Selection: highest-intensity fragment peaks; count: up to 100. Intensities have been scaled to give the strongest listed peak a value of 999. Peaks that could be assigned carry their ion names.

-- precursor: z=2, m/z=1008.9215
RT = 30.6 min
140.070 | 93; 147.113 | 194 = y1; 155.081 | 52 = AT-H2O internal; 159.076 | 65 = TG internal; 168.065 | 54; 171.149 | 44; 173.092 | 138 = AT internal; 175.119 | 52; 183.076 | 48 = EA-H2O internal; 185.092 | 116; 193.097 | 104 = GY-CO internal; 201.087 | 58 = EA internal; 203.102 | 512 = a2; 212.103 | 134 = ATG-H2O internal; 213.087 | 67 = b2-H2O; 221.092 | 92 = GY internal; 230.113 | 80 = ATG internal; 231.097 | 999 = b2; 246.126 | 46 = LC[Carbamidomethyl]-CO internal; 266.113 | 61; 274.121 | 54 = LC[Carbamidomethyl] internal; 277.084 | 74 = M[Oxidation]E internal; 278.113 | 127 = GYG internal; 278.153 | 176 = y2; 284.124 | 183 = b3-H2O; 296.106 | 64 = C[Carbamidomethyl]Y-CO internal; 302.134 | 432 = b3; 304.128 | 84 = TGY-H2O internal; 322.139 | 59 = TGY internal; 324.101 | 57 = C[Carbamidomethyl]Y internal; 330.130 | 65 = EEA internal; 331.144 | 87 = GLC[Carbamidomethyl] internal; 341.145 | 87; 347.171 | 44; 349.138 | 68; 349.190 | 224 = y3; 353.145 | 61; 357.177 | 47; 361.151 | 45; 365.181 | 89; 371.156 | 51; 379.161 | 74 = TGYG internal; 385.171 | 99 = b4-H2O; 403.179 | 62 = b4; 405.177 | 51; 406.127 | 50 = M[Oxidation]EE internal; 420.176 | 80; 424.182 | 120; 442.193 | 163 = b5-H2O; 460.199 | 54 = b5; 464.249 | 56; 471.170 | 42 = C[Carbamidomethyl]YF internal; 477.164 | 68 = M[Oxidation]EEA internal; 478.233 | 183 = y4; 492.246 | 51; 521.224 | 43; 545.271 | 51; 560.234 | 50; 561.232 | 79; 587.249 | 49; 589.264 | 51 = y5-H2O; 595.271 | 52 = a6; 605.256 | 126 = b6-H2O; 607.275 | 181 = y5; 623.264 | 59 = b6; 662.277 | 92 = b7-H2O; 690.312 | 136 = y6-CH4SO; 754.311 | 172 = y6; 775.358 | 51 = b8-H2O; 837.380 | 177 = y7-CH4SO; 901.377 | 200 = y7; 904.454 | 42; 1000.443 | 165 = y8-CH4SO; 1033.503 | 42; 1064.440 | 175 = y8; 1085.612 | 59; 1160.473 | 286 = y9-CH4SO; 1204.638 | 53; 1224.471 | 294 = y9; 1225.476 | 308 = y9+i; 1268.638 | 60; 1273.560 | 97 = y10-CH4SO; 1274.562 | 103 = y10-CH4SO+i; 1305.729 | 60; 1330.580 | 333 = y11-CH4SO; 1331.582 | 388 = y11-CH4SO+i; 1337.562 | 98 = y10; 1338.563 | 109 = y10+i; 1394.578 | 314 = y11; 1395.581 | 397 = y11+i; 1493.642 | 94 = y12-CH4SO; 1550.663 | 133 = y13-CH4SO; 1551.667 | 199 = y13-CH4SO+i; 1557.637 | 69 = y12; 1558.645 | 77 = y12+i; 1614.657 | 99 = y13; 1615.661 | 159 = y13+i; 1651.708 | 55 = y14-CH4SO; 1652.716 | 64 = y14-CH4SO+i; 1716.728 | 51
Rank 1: TEATGYGLC[Carbamidomethyl]YFM[Oxidation]EEAMK
Conf.: 0.99
Error: -1.5 ppm
Share of listed intensity explained: 84%
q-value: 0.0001
Protein match: Glutamate dehydrogenase (Cthe_0374, A3DCD3)

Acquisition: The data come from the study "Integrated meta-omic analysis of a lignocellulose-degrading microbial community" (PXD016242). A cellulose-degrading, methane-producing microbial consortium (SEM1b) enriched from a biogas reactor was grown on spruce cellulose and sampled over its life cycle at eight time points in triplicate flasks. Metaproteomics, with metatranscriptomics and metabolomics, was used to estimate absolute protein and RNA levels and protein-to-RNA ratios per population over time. Conditions of this sample: organism: SEM1b microbial consortium (Ruminiclostridium thermocellum, Coprothermobacter proteolyticus, Methanothermobacter thermautotrophicus and others); material: cells from culture; medium: spruce cellulose medium; time: 18 h. Proteolysis: trypsin. The peptide ions were fragmented by HCD; the mass spectrometer was Q Exactive.